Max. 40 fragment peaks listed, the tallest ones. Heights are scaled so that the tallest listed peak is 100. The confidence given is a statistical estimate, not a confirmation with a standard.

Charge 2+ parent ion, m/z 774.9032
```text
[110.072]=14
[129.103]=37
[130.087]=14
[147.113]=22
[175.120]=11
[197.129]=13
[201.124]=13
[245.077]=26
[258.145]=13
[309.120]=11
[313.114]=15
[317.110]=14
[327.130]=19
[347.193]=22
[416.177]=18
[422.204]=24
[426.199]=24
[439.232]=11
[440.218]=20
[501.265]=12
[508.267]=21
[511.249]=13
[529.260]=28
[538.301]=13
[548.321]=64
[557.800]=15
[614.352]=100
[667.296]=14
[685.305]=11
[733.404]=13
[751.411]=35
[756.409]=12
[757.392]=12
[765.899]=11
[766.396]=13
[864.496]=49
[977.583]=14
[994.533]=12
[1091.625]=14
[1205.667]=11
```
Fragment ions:
- 147.113: y1 +K
- 347.193: y3 +AE
- 614.352: y6 +PAV
- 751.411: y7 +H
- 864.496: y8 +L
- 977.583: y9 +I
- 1091.625: y10 +N
- 1205.667: y11 +N
- 245.077: b2 +ED
- 129.103: y1-H2O
- 130.087: y1-NH3
- 258.145: y2-H2O
- 733.404: y7-H2O
- 765.899: parent-H2O++
- 766.396: parent-NH3++
- 110.072: imm. H
Candidates:
- EDVNNILHPAVAEK (confidence 0.99)
Modifications: none; Chemical formula: C67H109N19O23; Mass error: -1.6 ppm; Explained intensity: 49%; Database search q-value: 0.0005; Protein's organism: Saccharomyces cerevisiae; Measured neutral mass: 1547.792 Da; Peptide ends: one end was not made by the enzyme

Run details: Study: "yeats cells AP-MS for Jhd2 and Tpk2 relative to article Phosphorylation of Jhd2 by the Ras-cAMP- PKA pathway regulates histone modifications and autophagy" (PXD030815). This one is from Saccharomyces cerevisiae. Conditions of this sample: material: affinity-purified protein complexes from cell lysate; medium: YPD rich medium; time: grown to OD600 1.0; extract: anti-FLAG or IgG bead affinity purification, on-bead trypsin digest. Proteolysis was carried out with trypsin. Acquisition: HCD on Q Exactive HF.